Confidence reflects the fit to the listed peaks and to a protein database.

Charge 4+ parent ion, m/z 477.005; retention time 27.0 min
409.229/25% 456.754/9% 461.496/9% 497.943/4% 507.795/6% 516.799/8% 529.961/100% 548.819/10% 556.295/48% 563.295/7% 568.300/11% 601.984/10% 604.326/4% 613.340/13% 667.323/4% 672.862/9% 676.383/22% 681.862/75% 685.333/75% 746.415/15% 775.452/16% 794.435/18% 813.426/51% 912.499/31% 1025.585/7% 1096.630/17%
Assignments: 556.30 [y4+], 685.33 [y5+], 813.43 [y6+], 912.50 [y7+], 456.75 [y7++], 1025.59 [y8+], 1096.63 [y9+], 548.82 [y9++], 613.34 [y10++], 409.23 [y10+++], 681.86 [y11++], 794.44 [y13++], 529.96 [y13+++], 568.30 [y14+++], 601.98 [y15+++], 667.32 [y5-H2O+], 604.33 [y10-H2O++], 672.86 [y11-H2O++], 563.30 [int. PKHEA], 676.38 [int. PKHEAI]
Candidate peptides:
  TTDPKHEAIVKEFYAR: 99%
Chemical formula: C86H133N23O26
Observed mass: 1903.991 Da

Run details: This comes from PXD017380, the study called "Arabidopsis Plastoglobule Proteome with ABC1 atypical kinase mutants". Sample species: Arabidopsis thaliana. Recorded for this sample: strain: Col-0; time: 2.5 weeks growth; medium: soil, 16 hour photoperiod. Proteins were proteolysed with trypsin. Instrument | Q Exactive.